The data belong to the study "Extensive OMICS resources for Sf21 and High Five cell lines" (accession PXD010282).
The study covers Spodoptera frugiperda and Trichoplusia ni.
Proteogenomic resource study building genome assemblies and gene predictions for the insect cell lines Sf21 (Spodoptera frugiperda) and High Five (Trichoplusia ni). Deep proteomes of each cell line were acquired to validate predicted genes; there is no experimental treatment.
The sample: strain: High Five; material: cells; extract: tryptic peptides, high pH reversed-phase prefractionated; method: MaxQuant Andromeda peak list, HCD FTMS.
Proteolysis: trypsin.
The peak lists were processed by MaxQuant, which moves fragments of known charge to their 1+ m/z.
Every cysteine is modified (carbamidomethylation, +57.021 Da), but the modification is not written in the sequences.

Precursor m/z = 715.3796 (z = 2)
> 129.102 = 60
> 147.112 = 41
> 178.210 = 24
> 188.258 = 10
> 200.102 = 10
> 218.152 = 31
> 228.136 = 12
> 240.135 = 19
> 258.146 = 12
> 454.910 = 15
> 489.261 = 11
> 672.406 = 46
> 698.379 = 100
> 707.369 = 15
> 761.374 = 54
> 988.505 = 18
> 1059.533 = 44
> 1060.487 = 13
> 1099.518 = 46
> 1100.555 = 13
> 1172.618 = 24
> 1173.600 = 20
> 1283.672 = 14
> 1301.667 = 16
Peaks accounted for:
ion	m/z
y1 +K	147.11
y2 +A	218.15
y7	761.37
y9 +NL	988.51
y10 +A	1059.53
y11 +L	1172.62
y12 +E	1301.67
b2 +KE	258.15
b10	1099.52
b12 +IA	1283.67
y1-H2O	129.10
b2-H2O	240.14
internal-NL	228.14
Suggested sequence: KELANLGEEDIAK
How sure: 99%
Modifications: none
Precursor mass error: -1.0 ppm
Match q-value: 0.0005